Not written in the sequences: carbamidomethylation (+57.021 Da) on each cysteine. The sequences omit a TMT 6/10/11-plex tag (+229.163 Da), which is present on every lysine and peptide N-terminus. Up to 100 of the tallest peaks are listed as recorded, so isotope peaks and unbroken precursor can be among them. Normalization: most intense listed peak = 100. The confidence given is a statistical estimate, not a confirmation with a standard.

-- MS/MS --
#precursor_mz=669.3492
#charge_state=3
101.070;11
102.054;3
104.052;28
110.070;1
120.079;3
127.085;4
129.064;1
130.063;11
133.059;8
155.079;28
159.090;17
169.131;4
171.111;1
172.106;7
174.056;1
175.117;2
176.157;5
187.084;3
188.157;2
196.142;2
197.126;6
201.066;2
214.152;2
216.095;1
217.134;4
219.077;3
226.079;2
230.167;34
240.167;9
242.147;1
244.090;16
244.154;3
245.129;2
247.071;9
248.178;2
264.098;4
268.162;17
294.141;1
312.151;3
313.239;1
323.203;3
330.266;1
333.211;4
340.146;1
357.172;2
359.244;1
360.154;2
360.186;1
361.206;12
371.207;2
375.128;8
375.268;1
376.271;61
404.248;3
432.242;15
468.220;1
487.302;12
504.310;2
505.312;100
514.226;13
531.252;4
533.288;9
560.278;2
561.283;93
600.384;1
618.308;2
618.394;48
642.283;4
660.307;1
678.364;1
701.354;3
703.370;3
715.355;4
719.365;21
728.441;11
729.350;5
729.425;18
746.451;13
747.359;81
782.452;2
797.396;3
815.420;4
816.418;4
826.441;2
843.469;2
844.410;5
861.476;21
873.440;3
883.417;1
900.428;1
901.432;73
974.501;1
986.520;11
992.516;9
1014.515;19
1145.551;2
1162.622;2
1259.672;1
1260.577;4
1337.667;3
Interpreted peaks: 376.271 y1 +K, 505.312 y2 +E, 618.394 y3 +L, 746.451 y4 +Q, 861.476 y5 +D, 992.516 y6 +M, 1162.622 y8 +GL, 1259.672 y9 +P, 361.206 b1 +M, 432.242 b2 +A, 561.283 b3 +E, 747.359 b4 +W, 844.410 b5 +P, 901.432 b6 +G, 1014.515 b7 +L, 1145.551 b8 +M, 1260.577 b9 +D, 359.244 y1-NH3, 487.302 y2-H2O, 244.154 y2-H2O^2+, 600.384 y3-H2O, 728.441 y4-H2O, 729.425 y4-NH3, 843.469 y5-H2O, 974.501 y6-H2O, 729.350 b4-H2O, 883.417 b6-H2O, 333.211 a1, 404.248 a2, 533.288 a3, 719.365 a4, 816.418 a5, 873.440 a6, 986.520 a7, 127.085 int PG-CO, 155.079 int PG, 171.111 int GL, 214.152 int QL-CO, 216.095 int DQ-CO, 217.134 int LM-CO, 219.077 int MD-CO, 242.147 int QL, 244.090 int DQ, 245.129 int LM, 247.071 int MD, 268.162 int PGL, 357.172 int DQL, 360.154 int LMD, 375.128 int MDQ, 514.226 int PGLMD, 642.283 int PGLMDQ, 101.070 immonium Q, 102.054 immonium E, 104.052 immonium M, 159.090 immonium W, 230.167 whole tag
Peptide call: MAEWPGLMDQLEK
Estimated probability: 99%
PTMs: only the fixed ones; Calculated mass: 2005.0419 Da; Mass error: -8.0 ppm; Share of listed intensity explained: 87%; Bonds covered: 12 of 12; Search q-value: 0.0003; Protein: Laminin subunit gamma-1 (NEMVEDRAFT_v1g119462, A7SIF3); Location: 1309-1321; Protein's organism: Nematostella vectensis; Precursor neutral mass: 2005.026 Da; Order taken from the database: none

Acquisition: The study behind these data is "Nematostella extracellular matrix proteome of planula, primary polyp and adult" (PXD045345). The sample was taken from Nematostella vectensis. Conditions of this sample: material: decellularized mesoglea (extracellular matrix). The protein sample was treated with trypsin for digestion. For these measurements the instrument was Q Exactive.